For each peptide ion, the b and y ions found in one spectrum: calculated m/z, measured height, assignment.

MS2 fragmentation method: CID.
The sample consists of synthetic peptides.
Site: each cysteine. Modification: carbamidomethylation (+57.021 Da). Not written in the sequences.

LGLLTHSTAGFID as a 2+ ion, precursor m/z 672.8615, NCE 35
```
247.13 -- 22.0 y2
284.20 -- 2.0 b3
318.20 -- 3.0 b6^2
361.71 -- 1.0 b7^2
394.20 -- 3.0 y3
397.28 -- 1.0 b4
424.20 -- 3.0 y8^2
451.22 -- 5.0 y4
474.72 -- 1.0 y9^2
476.27 -- 2.0 b10^2
498.33 -- 2.0 b5
522.26 -- 7.0 y5
531.27 -- 7.0 y10^2
549.80 -- 75.0 b11^2
587.81 -- 5.0 y11^2
606.34 -- 100.0 b12^2
616.32 -- 8.0 y12^2
623.30 -- 6.0 y6
635.39 -- 11.0 b6
710.34 -- 3.0 y7
722.42 -- 2.0 b7
823.47 -- 11.0 b8
847.39 -- 5.0 y8
894.50 -- 21.0 b9
948.44 -- 7.0 y9
951.53 -- 13.0 b10
1061.53 -- 3.0 y10
1098.59 -- 95.0 b11
1211.68 -- 1.0 b12
```

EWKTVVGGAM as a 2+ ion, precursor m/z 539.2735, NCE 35
```
221.10 -- 17.7 y2
278.12 -- 9.8 y3
316.13 -- 3.9 b2
335.14 -- 100.0 y4
429.23 -- 3.9 b8^2
434.21 -- 51.0 y5
444.22 -- 3.9 b3
464.75 -- 15.7 b9^2
474.75 -- 7.8 y9^2
634.32 -- 43.1 y7
644.34 -- 5.9 b5
743.41 -- 13.7 b6
762.42 -- 19.6 y8
800.43 -- 3.9 b7
857.45 -- 2.0 b8
928.49 -- 9.8 b9
```

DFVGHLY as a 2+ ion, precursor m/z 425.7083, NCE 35
```
182.08 -- 6.0 y1
263.10 -- 51.0 b2
294.66 -- 2.0 y5^2
295.17 -- 2.0 y2
362.17 -- 21.0 b3
368.19 -- 3.0 y6^2
419.19 -- 33.0 b4
432.22 -- 1.0 y3
489.25 -- 57.0 y4
556.25 -- 3.0 b5
588.31 -- 100.0 y5
669.34 -- 4.0 b6
```

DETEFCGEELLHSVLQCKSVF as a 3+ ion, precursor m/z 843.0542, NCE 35
```
245.08 -- 2.0 b2
346.12 -- 3.0 b3
441.23 -- 2.0 y7^2
475.17 -- 6.0 b4
480.28 -- 2.0 y4
602.81 -- 5.0 y10^2
622.24 -- 5.0 b5
640.31 -- 5.0 y5
659.35 -- 4.0 y11^2
715.89 -- 7.0 y12^2
730.80 -- 3.0 b12^2
768.37 -- 7.0 y6
774.32 -- 4.0 b13^2
780.42 -- 8.0 y13^2
782.27 -- 20.0 b6
823.85 -- 6.0 b14^2
873.45 -- 19.0 y15^2
880.40 -- 5.0 b15^2
881.45 -- 17.0 y7
944.43 -- 14.0 b16^2
953.46 -- 28.0 y16^2
968.33 -- 2.0 b8
980.52 -- 2.0 y8
1024.44 -- 5.0 b17^2
1027.00 -- 100.0 y17^2
1067.56 -- 4.0 y9
1088.49 -- 3.0 b18^2
1091.52 -- 43.0 y18^2
1097.37 -- 2.0 b9
1132.00 -- 19.0 b19^2
1142.04 -- 95.0 y19^2
1181.54 -- 54.0 b20^2
```

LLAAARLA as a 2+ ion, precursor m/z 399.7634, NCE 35
```
227.18 -- 46.0 b2
286.68 -- 3.0 y6^2
298.21 -- 11.0 b3
343.22 -- 3.0 y7^2
355.24 -- 8.0 b7^2
359.24 -- 3.0 y3
369.25 -- 10.0 b4
430.28 -- 13.0 y4
440.29 -- 2.0 b5
501.31 -- 14.0 y5
572.35 -- 100.0 y6
596.39 -- 2.0 b6
685.44 -- 2.0 y7
709.47 -- 1.0 b7
```

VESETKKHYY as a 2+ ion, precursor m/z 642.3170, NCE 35
```
229.12 -- 6.0 b2
316.15 -- 6.0 b3
345.14 -- 26.0 y2
401.72 -- 2.0 b7^2
420.22 -- 5.0 y6^2
445.19 -- 3.0 b4
470.25 -- 3.0 b8^2
482.20 -- 29.0 y3
528.26 -- 100.0 y8^2
546.24 -- 5.0 b5
551.78 -- 64.0 b9^2
592.78 -- 19.0 y9^2
610.30 -- 11.0 y4
674.34 -- 4.0 b6
738.39 -- 8.0 y5
802.43 -- 21.0 b7
839.44 -- 14.0 y6
939.49 -- 5.0 b8
968.48 -- 2.0 y7
1055.52 -- 12.0 y8
1184.56 -- 3.0 y9
```

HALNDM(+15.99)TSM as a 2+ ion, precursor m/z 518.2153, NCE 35
```
150.06 -- 11.1 y1
237.09 -- 33.3 y2
338.14 -- 11.1 y3
400.17 -- 11.1 b7^2
436.23 -- 44.4 b4
443.69 -- 66.7 b8^2
485.17 -- 100.0 y4
551.26 -- 22.2 b5
600.20 -- 22.2 y5
698.29 -- 33.3 b6
714.24 -- 11.1 y6
799.34 -- 77.8 b7
886.37 -- 100.0 b8
```

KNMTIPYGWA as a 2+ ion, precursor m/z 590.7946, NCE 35
```
243.15 -- 7.0 b2
276.13 -- 6.0 y2
333.16 -- 8.0 y3
374.19 -- 10.0 b3
453.23 -- 1.0 b8^2
475.23 -- 15.0 b4
496.22 -- 6.0 y4
546.27 -- 100.0 b9^2
685.37 -- 4.0 b6
706.36 -- 9.0 y6
807.40 -- 4.0 y7
848.43 -- 16.0 b7
905.45 -- 14.0 b8
938.44 -- 2.0 y8
1091.53 -- 1.0 b9
```

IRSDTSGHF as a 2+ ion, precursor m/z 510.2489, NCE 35
```
270.19 -- 2.4 b2
303.15 -- 8.4 y2
360.17 -- 3.6 y3
427.71 -- 100.0 b8^2
447.20 -- 3.6 y4
453.71 -- 2.4 y8^2
472.25 -- 20.5 b4
548.25 -- 10.8 y5
573.30 -- 3.6 b5
660.33 -- 6.0 b6
717.35 -- 48.2 b7
750.31 -- 4.8 y7
854.41 -- 4.8 b8
```

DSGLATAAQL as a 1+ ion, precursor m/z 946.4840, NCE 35
```
402.23 -- 3.0 y4
444.21 -- 4.0 b5
503.28 -- 11.0 y5
545.26 -- 9.0 b6
574.32 -- 8.0 y6
616.29 -- 32.0 b7
687.40 -- 78.0 y7
744.43 -- 9.0 y8
815.39 -- 100.0 b9
831.46 -- 2.0 y9
```